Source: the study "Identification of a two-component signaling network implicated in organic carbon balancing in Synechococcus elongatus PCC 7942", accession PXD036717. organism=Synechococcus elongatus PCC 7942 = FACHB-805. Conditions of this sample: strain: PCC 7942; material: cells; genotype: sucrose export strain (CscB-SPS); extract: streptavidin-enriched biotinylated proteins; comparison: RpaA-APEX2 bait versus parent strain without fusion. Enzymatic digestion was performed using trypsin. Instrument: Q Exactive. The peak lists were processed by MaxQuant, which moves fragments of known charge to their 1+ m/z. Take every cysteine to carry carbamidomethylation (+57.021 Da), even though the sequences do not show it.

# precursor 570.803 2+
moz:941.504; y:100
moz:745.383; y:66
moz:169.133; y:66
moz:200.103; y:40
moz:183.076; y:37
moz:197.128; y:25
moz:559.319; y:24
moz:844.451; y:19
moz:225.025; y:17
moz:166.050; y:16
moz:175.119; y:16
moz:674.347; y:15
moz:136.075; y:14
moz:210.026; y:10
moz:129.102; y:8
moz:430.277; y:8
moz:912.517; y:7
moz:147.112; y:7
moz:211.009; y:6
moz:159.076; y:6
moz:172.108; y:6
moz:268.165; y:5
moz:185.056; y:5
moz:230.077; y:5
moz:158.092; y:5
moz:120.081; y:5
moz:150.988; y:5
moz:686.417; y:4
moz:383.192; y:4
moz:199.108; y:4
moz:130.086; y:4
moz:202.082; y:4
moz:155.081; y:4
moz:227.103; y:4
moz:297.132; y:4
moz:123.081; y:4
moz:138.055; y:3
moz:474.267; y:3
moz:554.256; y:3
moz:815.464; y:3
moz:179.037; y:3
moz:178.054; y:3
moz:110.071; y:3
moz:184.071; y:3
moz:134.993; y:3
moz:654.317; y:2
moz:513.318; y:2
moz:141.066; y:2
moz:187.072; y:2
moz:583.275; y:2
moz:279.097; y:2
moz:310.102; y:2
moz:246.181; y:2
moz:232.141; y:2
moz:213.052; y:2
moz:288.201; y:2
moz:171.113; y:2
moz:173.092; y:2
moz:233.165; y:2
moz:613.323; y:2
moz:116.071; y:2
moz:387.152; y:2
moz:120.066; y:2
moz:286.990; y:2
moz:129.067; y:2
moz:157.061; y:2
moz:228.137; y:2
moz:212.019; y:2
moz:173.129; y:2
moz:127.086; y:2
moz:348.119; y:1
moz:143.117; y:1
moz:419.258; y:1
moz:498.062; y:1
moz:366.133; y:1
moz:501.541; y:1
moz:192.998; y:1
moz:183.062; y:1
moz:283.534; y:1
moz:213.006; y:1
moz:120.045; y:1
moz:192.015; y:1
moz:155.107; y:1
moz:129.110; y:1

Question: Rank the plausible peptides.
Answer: AQPVADEAAIR (secure, 99%)

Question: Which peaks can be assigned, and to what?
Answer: y1 = 175.12, y2 = 288.20, y4 = 430.28, y5 = 559.32, y6 = 674.35, y7 = 745.38, y8 = 844.45, y9 = 941.50, b2 = 200.10, y1-NH3 = 158.09, b2-NH3 = 183.08, a2 = 172.11, int VA-CO = 143.12, int AD-CO = 159.08, int PV-CO = 169.13, int VA = 171.11, int AD = 187.07, int PV = 197.13, int PVA = 268.17, int PVAD = 383.19, int ADEA = 387.15, int PVADEA = 583.28

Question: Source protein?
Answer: Chaperonin GroEL 2 (groEL2, Q5N3T6, Synechococcus sp.), residues 134 to 144.

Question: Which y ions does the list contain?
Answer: y1, y2, y4, y5, y6, y7, y8 and y9.

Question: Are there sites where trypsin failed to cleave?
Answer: None were missed.